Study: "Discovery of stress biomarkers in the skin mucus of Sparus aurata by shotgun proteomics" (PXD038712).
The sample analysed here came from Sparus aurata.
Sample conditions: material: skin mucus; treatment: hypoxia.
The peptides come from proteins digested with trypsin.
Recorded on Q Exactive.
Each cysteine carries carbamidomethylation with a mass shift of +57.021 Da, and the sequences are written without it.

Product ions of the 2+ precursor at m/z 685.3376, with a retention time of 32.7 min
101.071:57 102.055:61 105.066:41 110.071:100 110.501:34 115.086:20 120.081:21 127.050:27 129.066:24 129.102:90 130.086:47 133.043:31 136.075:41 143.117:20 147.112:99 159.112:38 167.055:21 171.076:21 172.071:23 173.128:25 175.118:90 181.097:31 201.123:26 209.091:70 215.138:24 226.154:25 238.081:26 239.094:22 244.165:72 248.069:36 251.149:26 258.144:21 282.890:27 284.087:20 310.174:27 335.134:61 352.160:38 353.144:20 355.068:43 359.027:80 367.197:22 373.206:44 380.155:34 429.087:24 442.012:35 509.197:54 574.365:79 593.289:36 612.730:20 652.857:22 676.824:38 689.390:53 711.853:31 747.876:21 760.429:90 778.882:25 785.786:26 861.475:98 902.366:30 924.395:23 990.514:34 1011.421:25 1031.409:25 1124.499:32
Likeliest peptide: [-17.0265]-QPGNETADSALRK
Conf.: 0.99
Modifications: cyclisation to pyroglutamate on the N-terminus | Mass error: -2.0 ppm | Intensity explained: 38% | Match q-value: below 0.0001 | Observed mass: 1368.661 Da | Stretches of unproven order: Q1-P2, G3-N4, S9-R12
Peaks accounted for:
immonium Q	101.071
immonium E	102.055
y1-H2O+	129.102
y1-NH3+	130.086
y1+	147.112
a2+	181.097
b2+	209.091
a4+	352.160
b4+	380.155
b5+	509.197
y5+	574.365
precursor-NH3++	676.824
y6+	689.390
y7+	760.429
y8+	861.475
y9+	990.514